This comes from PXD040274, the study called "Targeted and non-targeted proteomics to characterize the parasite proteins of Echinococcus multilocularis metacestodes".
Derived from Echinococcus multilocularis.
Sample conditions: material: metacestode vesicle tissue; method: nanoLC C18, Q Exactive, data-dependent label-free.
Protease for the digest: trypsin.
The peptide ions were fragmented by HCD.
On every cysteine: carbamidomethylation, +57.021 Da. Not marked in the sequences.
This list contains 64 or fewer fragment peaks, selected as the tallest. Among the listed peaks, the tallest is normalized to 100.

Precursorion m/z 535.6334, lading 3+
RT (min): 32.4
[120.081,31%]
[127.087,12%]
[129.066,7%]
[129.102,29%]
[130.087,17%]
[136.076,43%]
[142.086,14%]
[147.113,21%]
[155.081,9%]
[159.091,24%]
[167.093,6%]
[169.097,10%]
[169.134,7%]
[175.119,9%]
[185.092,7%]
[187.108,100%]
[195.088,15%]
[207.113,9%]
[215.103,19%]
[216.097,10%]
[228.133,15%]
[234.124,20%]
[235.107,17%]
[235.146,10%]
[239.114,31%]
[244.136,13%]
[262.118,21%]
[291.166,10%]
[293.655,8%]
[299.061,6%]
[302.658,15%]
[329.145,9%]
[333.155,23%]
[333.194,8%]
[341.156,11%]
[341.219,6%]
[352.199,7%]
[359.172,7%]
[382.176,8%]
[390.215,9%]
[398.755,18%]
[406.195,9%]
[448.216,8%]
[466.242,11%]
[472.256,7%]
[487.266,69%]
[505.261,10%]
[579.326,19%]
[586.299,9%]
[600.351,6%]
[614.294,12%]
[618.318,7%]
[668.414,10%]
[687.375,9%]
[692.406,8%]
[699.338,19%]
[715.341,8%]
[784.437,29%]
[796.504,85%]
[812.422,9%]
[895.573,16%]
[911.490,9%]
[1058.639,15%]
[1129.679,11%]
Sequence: DVNFAYVPSRPVLK - 99%
Molecular formula: C75H117N19O20 | Bond coverage: 7 of 13 | Taxon: Echinococcus multilocularis | Neutral mass: 1603.878 Da | Stretches of unproven order: D1-V2, P8-L13
Labelled peaks:
* 120.081 = imm F
* 129.102 = y1-H2O+
* 130.087 = y1-NH3+
* 136.076 = imm Y
* 147.113 = y1+
* 187.108 = a2+
* 215.103 = b2+
* 329.145 = b3+
* 333.155 = internal-NFA
* 382.176 = internal-FAY
* 398.755 = y7++
* 796.504 = y7+
* 895.573 = y8+
* 1058.639 = y9+
* 1129.679 = y10+